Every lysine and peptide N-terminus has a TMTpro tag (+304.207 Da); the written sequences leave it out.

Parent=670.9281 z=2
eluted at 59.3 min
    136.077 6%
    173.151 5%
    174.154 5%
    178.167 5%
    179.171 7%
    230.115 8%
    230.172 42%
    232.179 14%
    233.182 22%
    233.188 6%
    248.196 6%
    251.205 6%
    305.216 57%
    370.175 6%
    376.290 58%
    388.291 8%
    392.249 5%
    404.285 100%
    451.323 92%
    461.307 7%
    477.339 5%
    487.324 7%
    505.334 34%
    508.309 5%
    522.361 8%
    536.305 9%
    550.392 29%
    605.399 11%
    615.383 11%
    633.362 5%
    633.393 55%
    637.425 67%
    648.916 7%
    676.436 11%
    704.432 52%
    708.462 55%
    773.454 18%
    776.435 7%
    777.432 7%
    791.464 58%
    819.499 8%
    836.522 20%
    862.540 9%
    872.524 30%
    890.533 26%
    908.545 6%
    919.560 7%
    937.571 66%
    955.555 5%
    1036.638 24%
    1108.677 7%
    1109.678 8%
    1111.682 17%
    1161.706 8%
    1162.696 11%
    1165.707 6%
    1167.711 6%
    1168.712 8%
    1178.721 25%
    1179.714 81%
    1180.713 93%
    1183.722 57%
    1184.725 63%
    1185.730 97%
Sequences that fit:
* VTQASVK [confident, 99%]
Modified residues: only the fixed ones | Theoretical neutral mass: 1339.8320 Da | Precursor mass error: +7.2 ppm | Intensity explained: 55% | Bond coverage: 6 of 6 | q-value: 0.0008 | Measured neutral mass: 1339.842 Da
Matched peaks:
| m/z | ion |
|---|---|
| 451.323 | y1 |
| 550.392 | y2 |
| 637.425 | y3 |
| 708.462 | y4 |
| 836.522 | y5 |
| 937.571 | y6 |
| 404.285 | b1 |
| 505.334 | b2 |
| 633.393 | b3 |
| 704.432 | b4 |
| 791.464 | b5 |
| 890.533 | b6 |
| 819.499 | y5-NH3 |
| 919.560 | y6-H2O |
| 487.324 | b2-H2O |
| 615.383 | b3-H2O |
| 773.454 | b5-H2O |
| 872.524 | b6-H2O |
| 376.290 | a1 |
| 477.339 | a2 |
| 605.399 | a3 |
| 676.436 | a4 |
| 862.540 | a6 |
| 230.115 | internal TQ |
| 305.216 | whole tag |

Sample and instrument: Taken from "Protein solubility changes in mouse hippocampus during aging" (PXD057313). The sample comes from Mus musculus. Protein digestion was performed with trypsin. The instrument in this experiment was Orbitrap Exploris 480; ions were fragmented by HCD.